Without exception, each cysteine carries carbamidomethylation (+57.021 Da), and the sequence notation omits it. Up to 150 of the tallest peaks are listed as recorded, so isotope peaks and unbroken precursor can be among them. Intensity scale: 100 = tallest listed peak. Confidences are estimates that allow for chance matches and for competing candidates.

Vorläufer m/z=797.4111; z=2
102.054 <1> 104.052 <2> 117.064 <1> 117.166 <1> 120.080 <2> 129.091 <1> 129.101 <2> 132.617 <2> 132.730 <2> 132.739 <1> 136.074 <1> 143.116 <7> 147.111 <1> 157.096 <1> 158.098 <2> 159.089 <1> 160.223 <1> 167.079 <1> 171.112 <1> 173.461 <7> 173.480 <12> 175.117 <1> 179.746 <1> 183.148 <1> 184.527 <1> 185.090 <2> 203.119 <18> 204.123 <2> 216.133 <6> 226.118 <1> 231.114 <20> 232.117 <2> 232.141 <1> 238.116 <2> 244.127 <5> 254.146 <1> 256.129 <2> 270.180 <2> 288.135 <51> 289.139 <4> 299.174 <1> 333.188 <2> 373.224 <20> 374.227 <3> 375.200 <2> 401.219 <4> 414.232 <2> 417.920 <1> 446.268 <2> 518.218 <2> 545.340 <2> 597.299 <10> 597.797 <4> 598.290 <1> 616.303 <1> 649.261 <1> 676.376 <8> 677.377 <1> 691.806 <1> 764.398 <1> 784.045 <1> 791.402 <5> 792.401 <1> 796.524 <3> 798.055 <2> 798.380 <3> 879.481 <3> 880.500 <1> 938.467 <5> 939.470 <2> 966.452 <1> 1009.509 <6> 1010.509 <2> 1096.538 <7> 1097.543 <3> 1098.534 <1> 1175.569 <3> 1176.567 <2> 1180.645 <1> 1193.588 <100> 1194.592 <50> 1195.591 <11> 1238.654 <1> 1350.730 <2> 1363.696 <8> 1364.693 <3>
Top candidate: MVGIPSAFDMVLTGR (0.99)
Modified residues: none | Chemical formula: C70H116N18O20S2 | Share of listed intensity explained: 83% | Bonds covered: 13 of 14 | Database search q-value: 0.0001 | From protein: Trifunctional enzyme subunit alpha, mitochondrial (ROHU_012048, A0A498LIF2) | Position in protein: 618-632 | Species: Labeo rohita | Residues the ladder does not order: M1-V2
Assigned peaks: M immonium = 104.052, F immonium = 120.080, internal VG-CO = 129.101, internal GI-CO = 143.116, internal VG = 157.096, internal PS-H2O = 167.079, internal GI = 171.112, y1 = 175.117, internal PS = 185.090, a2 = 203.119, a2 13C = 204.123, b2 = 231.114, b2 13C = 232.117, y2 = 232.141, internal PSA-H2O = 238.116, internal PSA = 256.129, internal VGI = 270.180, b3 = 288.135, b3 13C = 289.139, y3 = 333.188, a4 = 373.224, a4 13C = 374.227, b4 = 401.219, y4 = 446.268, internal PSAFD = 518.218, y5 = 545.340, y11^2 = 597.299, y11^2 13C = 597.797, internal PSAFDM = 649.261, y6 = 676.376, y6 13C = 677.377, y7 = 791.402, y7 13C = 792.401, y8 = 938.467, y8 13C = 939.470, y9 = 1009.509, y9 13C = 1010.509, y10 = 1096.538, y10 13C = 1097.543, y11-H2O = 1175.569, y11-H2O 13C = 1176.567, y11 = 1193.588, y11 13C = 1194.592, y11 13C2 = 1195.591, y13 = 1363.696, y13 13C = 1364.693

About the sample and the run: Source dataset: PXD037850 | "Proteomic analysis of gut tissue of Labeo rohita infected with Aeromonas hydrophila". Sample organism: Labeo rohita. Sample details: material: intestine tissue; treatment: vehicle (PBS injection); time: 48 hours post infection. The peptides come from proteins digested with trypsin. Fragmentation was carried out by HCD, with Orbitrap Fusion as the instrument.